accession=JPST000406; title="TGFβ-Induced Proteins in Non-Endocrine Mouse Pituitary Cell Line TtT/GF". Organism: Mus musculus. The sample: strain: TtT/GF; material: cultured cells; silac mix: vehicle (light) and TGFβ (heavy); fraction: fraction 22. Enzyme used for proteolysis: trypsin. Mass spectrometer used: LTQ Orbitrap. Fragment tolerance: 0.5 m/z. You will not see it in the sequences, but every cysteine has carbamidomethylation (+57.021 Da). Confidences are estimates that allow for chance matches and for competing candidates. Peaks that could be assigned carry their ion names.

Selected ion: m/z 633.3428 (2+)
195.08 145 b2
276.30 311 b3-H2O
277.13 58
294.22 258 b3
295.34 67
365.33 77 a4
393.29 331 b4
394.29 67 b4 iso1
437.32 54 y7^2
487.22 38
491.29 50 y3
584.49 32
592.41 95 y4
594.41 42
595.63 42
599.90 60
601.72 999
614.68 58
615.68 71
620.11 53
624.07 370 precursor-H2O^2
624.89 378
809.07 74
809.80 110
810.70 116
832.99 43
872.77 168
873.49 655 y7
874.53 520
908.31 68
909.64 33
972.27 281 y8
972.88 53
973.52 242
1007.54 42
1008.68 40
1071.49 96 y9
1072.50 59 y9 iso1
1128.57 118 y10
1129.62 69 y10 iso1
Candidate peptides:
#1 HGVVPLATYM[+15.9949]R[+6.0201], 0.99
Modifications: oxidation on M10 and a heavy SILAC label on R11
Formula: C50[13C]6H90N16O15S
Theoretical neutral mass: 1264.6694 Da
Bond coverage: 6 of 10
Order not fixed by the main ion series: P5-A7, Y9-R11